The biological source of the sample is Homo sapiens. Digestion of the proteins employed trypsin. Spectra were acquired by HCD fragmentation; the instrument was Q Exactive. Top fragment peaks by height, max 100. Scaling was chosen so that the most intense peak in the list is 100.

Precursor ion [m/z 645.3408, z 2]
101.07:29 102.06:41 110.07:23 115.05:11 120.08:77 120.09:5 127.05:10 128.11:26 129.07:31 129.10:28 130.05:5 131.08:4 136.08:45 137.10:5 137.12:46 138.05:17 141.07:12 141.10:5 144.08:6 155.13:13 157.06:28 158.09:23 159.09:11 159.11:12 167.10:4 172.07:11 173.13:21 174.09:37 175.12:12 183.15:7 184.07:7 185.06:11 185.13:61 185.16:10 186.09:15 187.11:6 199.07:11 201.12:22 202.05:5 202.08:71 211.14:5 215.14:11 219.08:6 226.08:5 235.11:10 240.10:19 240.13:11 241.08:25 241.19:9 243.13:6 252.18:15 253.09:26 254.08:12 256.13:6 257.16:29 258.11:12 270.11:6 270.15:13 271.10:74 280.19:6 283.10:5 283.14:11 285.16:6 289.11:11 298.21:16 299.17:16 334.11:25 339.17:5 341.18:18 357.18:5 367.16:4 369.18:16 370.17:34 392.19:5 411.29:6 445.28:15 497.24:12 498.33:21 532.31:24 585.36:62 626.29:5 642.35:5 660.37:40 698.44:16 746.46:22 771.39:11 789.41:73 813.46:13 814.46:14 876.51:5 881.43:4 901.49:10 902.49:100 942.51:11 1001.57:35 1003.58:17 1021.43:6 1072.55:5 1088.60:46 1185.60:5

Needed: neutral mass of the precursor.
The expression (m/z − 1.00728) × 2 evaluates to 1288.667 Da.

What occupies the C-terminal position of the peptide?
It is arginine (R).

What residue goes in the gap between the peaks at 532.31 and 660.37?
The interval measures 128.06 and matches glutamine (Q), residue mass 128.06.

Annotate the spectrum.
185.13,y1 +R[Label:13C(6)15N(4)]
298.21,y2 +L
445.28,y3 +F
532.31,y4 +S
660.37,y5 +Q
789.41,y6 +E
902.49,y7 +L
1001.57,y8 +V
1088.60,y9 +S
202.08,b2 +NS
289.11,b3 +S
184.07,b2-H2O
185.06,b2-NH3
271.10,b3-H2O
370.17,b4-H2O
174.09,a2
101.07,immonium Q
102.06,immonium E
120.08,immonium F

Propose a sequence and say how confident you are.
NSSVLEQSFLR[Label:13C(6)15N(4)]
Estimated probability: 0.99